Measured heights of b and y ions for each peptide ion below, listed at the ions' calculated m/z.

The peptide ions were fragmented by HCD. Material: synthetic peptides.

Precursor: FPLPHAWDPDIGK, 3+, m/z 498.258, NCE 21
147.11 0.04 <y_1>
204.13 0.04 <y_2>
245.13 0.10 <b_2>
265.15 0.04 <y_5 2+>
296.67 0.07 <b_5 2+>
317.22 0.16 <y_3>
332.18 0.06 <b_6 2+>
358.21 0.04 <b_3>
415.71 0.02 <y_7 2+>
425.22 0.04 <b_7 2+>
451.22 0.06 <y_8 2+>
482.74 0.23 <b_8 2+>
519.75 0.10 <y_9 2+>
529.30 0.25 <y_5>
568.28 0.29 <y_10 2+>
588.78 0.14 <b_10 2+>
592.32 0.10 <b_5>
624.82 0.32 <y_11 2+>
644.33 0.08 <y_6>
645.32 0.03 <b_11 2+>
663.36 0.04 <b_6>
673.35 1.00 <y_12 2+>
830.40 0.07 <y_7>
901.44 0.07 <y_8>
964.47 0.02 <b_8>
1135.55 0.02 <y_10>

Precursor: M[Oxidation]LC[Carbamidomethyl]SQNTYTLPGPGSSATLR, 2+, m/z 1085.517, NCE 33
175.12 0.02 <y_1>
261.13 0.05 <b_2>
389.25 0.01 <y_3>
421.16 0.09 <b_3>
547.32 0.02 <y_5>
634.35 0.01 <y_6>
636.25 0.02 <b_5>
750.29 0.01 <b_6>
788.43 0.05 <y_8>
845.45 0.06 <y_9>
851.34 0.02 <b_7>
942.50 1.00 <y_10>
1055.58 0.14 <y_11>
1156.63 0.13 <y_12>
1319.70 0.07 <y_13>
1420.74 0.04 <y_14>
1534.79 0.03 <y_15>

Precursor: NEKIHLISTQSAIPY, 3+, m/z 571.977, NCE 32
182.08 0.03 <y_1>
244.09 0.04 <b_2>
279.13 1.00 <y_2>
485.27 0.01 <b_4>
518.79 0.01 <b_9 2+>
582.82 0.04 <b_10 2+>
622.33 0.02 <b_5>
626.34 0.06 <b_11 2+>
661.86 0.06 <b_12 2+>
718.40 0.01 <b_13 2+>
735.41 0.02 <b_6>
848.50 0.04 <b_7>
1322.71 0.02 <b_12>

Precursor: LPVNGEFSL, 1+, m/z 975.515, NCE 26
211.14 0.14 <b_2>
310.21 0.09 <b_3>
366.20 0.09 <y_3>
424.26 0.41 <b_4>
481.28 0.20 <b_5>
610.32 1.00 <b_6>
666.31 0.30 <y_6>
757.39 0.64 <b_7>
765.38 0.09 <y_7>
844.42 0.52 <b_8>
862.43 0.67 <y_8>

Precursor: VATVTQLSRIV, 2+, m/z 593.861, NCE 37
118.09 0.03 <y_1>
171.11 0.39 <b_2>
231.17 0.03 <y_2>
272.16 0.27 <b_3>
371.23 0.02 <b_4>
387.27 0.07 <y_3>
408.75 0.02 <y_7 2+>
474.30 0.29 <y_4>
535.32 0.02 <b_10 2+>
587.39 0.36 <y_5>
715.45 0.33 <y_6>
816.49 1.00 <y_7>
915.56 0.26 <y_8>
956.55 0.04 <b_9>
1016.61 0.30 <y_9>
1069.64 0.02 <b_10>
1087.65 0.12 <y_10>

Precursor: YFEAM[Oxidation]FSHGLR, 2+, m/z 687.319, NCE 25
175.12 0.21 <y_1>
288.20 0.06 <y_2>
311.14 0.70 <b_2>
345.22 0.41 <y_3>
432.21 0.06 <y_7 2+>
440.18 0.40 <b_3>
467.73 0.37 <y_8 2+>
482.28 0.31 <y_4>
511.22 0.20 <b_4>
532.25 1.00 <y_9 2+>
569.32 0.42 <y_5>
605.79 0.77 <y_10 2+>
658.25 0.12 <b_5>
716.38 0.62 <y_6>
805.32 0.06 <b_6>
863.42 0.50 <y_7>
892.35 0.04 <b_7>
934.46 0.73 <y_8>
1029.41 0.15 <b_8>
1063.50 0.95 <y_9>
1086.43 0.04 <b_9>
1199.52 0.13 <b_10>
1210.57 0.06 <y_10>

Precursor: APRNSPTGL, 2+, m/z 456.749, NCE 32
132.10 0.54 <y_1>
169.10 0.03 <b_2>
189.12 0.80 <y_2>
263.64 0.12 <b_5 2+>
290.17 0.04 <y_3>
312.17 0.18 <b_6 2+>
325.20 0.07 <b_3>
362.69 0.06 <b_7 2+>
387.22 0.12 <y_4>
391.20 0.10 <b_8 2+>
421.23 0.06 <y_8 2+>
439.24 0.13 <b_4>
526.27 1.00 <b_5>
623.33 0.02 <b_6>
724.37 0.65 <b_7>
744.40 0.08 <y_7>
781.40 0.51 <b_8>
841.45 0.08 <y_8>